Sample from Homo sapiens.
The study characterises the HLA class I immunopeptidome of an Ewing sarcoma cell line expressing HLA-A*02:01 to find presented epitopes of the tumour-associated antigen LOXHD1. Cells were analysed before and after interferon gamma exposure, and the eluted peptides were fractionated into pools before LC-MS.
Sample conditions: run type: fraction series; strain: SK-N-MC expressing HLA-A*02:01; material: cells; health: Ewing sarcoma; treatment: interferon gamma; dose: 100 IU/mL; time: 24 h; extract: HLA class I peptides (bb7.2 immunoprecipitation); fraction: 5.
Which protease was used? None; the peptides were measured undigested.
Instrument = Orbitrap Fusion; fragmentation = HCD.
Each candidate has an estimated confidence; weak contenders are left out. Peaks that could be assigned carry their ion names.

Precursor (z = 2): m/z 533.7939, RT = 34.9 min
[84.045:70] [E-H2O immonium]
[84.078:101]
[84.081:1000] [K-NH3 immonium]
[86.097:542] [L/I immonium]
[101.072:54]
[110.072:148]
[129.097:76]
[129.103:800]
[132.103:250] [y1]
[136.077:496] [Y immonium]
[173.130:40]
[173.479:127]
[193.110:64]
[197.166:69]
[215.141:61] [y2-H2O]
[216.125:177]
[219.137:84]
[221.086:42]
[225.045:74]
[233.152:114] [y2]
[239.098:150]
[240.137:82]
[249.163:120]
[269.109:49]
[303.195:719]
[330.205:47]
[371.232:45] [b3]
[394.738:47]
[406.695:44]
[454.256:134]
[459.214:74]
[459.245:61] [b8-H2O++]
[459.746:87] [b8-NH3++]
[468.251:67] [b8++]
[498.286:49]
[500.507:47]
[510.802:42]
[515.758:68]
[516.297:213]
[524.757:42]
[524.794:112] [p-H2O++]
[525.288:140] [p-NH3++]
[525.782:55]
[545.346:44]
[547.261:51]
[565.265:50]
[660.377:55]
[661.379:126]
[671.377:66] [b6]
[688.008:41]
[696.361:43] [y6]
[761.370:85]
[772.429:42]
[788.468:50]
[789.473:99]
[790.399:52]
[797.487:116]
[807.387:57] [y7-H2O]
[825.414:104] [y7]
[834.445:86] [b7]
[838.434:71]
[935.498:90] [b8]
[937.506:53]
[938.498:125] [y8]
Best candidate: KLEKGDYTI
Est. probability: 99%
Calculated mass: 1065.5706 Da | Backbone bonds with an ion: 6 of 8 | Species: Homo sapiens | Neutral mass: 1065.573 Da | Order not fixed by the main ion series: K4-D6